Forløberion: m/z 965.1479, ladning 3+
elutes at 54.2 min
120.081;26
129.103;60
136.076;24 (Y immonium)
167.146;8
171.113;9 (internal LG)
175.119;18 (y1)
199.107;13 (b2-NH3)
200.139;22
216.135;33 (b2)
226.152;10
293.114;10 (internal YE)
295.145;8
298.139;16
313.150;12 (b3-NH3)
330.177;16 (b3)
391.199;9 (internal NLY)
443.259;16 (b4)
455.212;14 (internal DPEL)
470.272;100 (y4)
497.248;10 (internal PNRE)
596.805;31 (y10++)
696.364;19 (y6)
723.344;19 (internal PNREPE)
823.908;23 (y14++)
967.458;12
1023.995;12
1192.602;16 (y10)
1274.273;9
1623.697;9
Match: SKNLYELLGNDPELDPNREPEPPTR, 90%
PTMs: none
Elemental formula: C125H197N35O44
Explained intensity: 67%
Bonds covered: 8 of 24
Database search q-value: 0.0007
Order taken from the database: S1-K2, Y5-D11, P12-D15, P16-E19, P20-E21, P22-T24

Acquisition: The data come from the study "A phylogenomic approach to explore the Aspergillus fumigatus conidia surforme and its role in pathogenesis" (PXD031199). Experimental condition: material: conidial surface peptides (trypsin shaving); medium: potato dextrose agar. Protease used: trypsin. The instrument was Q Exactive HF.